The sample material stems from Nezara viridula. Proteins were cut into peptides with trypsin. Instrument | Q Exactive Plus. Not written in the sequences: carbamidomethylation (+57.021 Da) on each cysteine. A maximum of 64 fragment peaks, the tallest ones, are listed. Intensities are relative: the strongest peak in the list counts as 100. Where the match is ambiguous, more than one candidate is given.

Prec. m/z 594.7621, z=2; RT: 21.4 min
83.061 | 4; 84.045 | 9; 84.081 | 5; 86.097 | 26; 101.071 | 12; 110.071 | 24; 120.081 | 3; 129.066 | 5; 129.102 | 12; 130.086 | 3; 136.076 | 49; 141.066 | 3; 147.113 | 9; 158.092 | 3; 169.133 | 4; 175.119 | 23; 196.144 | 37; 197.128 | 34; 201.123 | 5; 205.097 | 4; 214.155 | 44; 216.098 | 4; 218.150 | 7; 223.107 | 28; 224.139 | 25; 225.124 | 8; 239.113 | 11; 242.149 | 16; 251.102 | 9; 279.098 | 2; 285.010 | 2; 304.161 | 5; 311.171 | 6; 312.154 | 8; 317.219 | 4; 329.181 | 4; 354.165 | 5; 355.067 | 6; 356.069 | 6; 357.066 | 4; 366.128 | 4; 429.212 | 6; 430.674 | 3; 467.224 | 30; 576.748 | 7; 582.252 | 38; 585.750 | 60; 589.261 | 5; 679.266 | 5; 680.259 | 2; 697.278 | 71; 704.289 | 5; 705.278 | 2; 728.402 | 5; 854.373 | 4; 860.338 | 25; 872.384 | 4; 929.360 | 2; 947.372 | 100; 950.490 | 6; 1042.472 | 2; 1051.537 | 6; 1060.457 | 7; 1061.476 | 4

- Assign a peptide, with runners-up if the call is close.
  * QLSYDDYER	99%

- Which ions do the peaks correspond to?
  y1: 175.119
y2: 304.161
y3: 467.224
y4: 582.252
y5: 697.278
y6: 860.338
y6²⁺: 430.674
y7: 947.372
y8: 1060.457
b2: 242.149
b3: 329.181
y1-NH3: 158.092
y5-H2O: 679.266
y7-H2O: 929.360
b2-H2O: 224.139
b2-NH3: 225.124
b3-H2O: 311.171
b3-NH3: 312.154
b5-H2O: 589.261
b6-H2O: 704.289
b6-NH3: 705.278
a1: 101.071
a2: 214.155
p-H2O²⁺: 585.750
internal LS: 201.123
internal SY-CO: 223.107
internal SY: 251.102
internal YD: 279.098
internal SYD: 366.128
immonium E-H2O: 84.045
immonium L/I: 86.097
immonium Y: 136.076

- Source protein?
  Coatomer subunit beta (NEZAVI_LOCUS3390, A0A9P0H072), residues 631 to 639.

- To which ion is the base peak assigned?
  m/z 947.372 is due to y7, that is, the last 7 residues (SYDDYER), charge 1+.